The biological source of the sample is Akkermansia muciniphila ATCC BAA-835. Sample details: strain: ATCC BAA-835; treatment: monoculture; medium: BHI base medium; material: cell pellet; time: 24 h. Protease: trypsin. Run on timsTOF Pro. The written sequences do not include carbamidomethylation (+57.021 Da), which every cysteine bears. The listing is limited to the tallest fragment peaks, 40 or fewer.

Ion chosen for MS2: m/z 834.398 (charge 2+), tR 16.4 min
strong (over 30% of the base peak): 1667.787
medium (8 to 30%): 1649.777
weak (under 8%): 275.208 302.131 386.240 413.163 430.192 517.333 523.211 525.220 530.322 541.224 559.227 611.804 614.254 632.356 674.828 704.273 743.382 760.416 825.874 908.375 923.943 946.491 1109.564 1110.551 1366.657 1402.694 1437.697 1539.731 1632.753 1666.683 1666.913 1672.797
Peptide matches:
- ETAEQYWQDLEKK - 0.99
PTMs: none; Molecular formula: C74H110N18O26; Share of listed intensity explained: 77%; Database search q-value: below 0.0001; Species: Akkermansia muciniphila; Order not shown by the fragments: E1-T2, E4-Q5, L10-E11
Fragment annotation: 275.208 [y2], 517.333 [y4], 632.356 [y5], 760.416 [y6], 946.491 [y7], 1109.564 [y8], 1366.657 [y10], 1437.697 [y11], 302.131 [b3], 559.227 [b5], 908.375 [b7], 386.240 [y3-H2O], 743.382 [y6-NH3], 674.828 [y10-H2O++], 413.163 [b4-H2O], 541.224 [b5-H2O], 704.273 [b6-H2O], 825.874 [p-NH3++], 1667.787 [p], 430.192 [int(TAEQ)]